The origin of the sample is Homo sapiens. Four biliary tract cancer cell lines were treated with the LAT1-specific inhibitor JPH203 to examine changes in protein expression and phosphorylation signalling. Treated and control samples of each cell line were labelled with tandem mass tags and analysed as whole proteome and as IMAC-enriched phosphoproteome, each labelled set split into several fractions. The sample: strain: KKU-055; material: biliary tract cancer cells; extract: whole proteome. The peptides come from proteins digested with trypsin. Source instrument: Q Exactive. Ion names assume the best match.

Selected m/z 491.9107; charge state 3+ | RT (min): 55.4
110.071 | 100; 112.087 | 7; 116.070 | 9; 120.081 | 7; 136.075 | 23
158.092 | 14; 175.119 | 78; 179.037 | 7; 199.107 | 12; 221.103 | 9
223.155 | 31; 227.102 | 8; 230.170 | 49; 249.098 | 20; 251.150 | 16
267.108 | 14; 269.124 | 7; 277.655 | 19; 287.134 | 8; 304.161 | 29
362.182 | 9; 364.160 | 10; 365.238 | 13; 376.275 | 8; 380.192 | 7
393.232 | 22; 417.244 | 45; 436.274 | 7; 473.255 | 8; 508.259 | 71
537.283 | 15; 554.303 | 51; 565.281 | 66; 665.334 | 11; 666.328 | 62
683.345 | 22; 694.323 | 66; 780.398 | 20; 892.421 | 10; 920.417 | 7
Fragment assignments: 175.12 y1, 304.16 y2, 417.24 y3, 554.30 y4, 277.66 y4²⁺, 683.35 y5, 780.40 y6, 393.23 b1, 508.26 b2, 565.28 b3, 694.32 b4, 920.42 b6, 158.09 y1-NH3, 287.13 y2-NH3, 665.33 y5-H2O, 892.42 y7-NH3, 365.24 a1, 537.28 a3, 666.33 a4, 199.11 internal EP-CO, 223.16 internal HI-CO, 227.10 internal EP, 249.10 internal EH-H2O, 251.15 internal HI, 267.11 internal EH, 362.18 internal EHI-H2O, 364.16 internal PEH, 380.19 internal EHI, 110.07 immonium H, 112.09 immonium R-NH3, 136.08 immonium Y, 230.17 cleaved tag
Interpretation: [TMT6plex]-YN[Deamidated]GEPEHIER
Estimated confidence: 0.99
Modified residues: a TMT 6/10/11-plex tag on the N-terminus and deamidation on N2
Elemental formula: C61[13C]4H97N16[15N]O22
Explained intensity: 94%
Bonds covered: 9 of 9